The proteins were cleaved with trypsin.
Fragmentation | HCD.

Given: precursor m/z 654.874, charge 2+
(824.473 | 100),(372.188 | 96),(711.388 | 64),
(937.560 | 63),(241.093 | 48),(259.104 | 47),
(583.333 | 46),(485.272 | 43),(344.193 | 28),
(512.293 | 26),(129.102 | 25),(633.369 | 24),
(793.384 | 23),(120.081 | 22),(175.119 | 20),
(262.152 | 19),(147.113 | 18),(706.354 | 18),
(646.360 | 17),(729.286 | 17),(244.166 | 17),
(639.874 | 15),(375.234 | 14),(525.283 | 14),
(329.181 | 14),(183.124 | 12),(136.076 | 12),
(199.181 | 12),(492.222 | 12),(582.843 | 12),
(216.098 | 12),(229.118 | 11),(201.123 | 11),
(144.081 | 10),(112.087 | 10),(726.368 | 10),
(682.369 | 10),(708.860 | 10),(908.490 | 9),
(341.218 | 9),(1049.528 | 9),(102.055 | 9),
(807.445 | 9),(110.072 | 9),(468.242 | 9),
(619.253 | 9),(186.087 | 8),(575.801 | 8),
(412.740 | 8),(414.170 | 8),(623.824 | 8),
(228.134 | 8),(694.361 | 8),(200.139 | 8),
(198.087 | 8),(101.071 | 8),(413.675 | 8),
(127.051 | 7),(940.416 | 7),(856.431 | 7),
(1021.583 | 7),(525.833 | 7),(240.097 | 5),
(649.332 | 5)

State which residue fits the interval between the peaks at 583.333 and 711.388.
Here the gap is 128.055, a match for glutamine (Q) with its residue mass of 128.059.

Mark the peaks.
175.119 y1; 262.152 y2; 375.234 y3; 512.293 y4; 583.333 y5; 711.388 y6; 824.473 y7; 412.740 y7^2; 937.560 y8; 582.843 y10^2; 259.104 b2; 372.188 b3; 485.272 b4; 694.361 y6-NH3; 807.445 y7-NH3; 241.093 b2-H2O; 468.242 b4-NH3; 344.193 a3; 646.360 precursor-NH3^2; 200.139 int. NL-CO; 201.123 int. LS; 228.134 int. NL; 341.218 int. NLL; 101.071 imm. Q; 110.072 imm. H; 112.087 imm. R-NH3

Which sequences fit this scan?
[Carbamyl]-TNLLLQAHLSR, 99%

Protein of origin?
U5 small nuclear ribonucleoprotein 200 kDa helicase (SNRNP200, O75643), residues 1891 to 1901.

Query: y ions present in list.
y1, y2, y3, y4, y5, y6, y7, y8 and y10.